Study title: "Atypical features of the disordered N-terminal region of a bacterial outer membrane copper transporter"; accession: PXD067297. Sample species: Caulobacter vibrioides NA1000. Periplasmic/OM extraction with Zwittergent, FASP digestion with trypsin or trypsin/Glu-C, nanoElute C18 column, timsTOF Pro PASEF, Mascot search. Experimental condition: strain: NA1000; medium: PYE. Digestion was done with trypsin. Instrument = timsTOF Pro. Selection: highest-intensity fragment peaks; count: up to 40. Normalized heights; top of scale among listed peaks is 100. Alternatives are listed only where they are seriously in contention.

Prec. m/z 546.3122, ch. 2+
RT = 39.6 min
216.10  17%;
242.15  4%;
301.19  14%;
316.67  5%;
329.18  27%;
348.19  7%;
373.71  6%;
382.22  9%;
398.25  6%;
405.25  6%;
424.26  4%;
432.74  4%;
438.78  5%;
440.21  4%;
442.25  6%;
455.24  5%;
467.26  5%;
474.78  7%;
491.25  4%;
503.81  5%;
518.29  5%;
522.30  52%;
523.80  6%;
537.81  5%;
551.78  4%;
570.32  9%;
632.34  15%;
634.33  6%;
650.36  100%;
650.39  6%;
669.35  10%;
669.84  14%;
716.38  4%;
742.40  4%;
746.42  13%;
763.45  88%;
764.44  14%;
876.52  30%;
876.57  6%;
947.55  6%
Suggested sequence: SGAILQYLAR [99%]
Modified residues: none; Molecular formula: C49H82N14O14; Calculated mass: 1090.6135 Da; Explained intensity: 71%; Bond coverage: 5 of 9; Protein match: Glutathione S-transferase (CCNA_02516, A0A0H3CAQ4); Location: 74-83; Neutral mass: 1090.610 Da; Specificity: one end was not made by the enzyme
Peaks accounted for:
ion	m/z
y_4	522.30
y_5	650.36
y_6	763.45
y_6^2+	382.22
y_7	876.52
y_8	947.55
b_3	216.10
b_4	329.18
b_6	570.32
y_6-17	746.42
y_6-17^2+	373.71
b_5-18	424.26
a_4	301.19
int LQ	242.15
int YLA	348.19